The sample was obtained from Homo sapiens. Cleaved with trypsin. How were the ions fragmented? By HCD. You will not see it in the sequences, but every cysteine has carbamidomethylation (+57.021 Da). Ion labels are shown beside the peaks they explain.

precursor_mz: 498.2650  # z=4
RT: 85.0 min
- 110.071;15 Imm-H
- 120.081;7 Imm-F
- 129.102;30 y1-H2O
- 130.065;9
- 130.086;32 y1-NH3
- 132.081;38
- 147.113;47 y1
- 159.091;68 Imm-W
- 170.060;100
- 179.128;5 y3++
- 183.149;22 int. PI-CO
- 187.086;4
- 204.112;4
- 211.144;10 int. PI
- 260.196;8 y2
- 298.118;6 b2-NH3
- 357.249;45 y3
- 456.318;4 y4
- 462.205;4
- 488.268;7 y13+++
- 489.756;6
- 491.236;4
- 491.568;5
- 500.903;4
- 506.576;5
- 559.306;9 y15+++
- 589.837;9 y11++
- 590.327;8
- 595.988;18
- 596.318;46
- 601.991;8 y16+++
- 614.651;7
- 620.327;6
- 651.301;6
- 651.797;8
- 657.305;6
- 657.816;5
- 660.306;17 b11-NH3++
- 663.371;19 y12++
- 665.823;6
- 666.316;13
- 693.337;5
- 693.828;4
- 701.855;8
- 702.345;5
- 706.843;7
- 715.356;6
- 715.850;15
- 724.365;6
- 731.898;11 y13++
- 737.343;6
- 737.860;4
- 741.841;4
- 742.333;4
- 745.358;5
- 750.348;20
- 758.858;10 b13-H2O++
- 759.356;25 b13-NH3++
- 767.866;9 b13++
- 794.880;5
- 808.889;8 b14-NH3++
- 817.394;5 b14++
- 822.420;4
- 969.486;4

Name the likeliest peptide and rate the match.
WQNVHFHRSGSPTVPIK - 99%

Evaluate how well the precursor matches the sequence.
Theoretical m/z = 498.2656, thus error = -1.2 ppm.

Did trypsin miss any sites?
The chain stayed uncut after R8, which makes 1.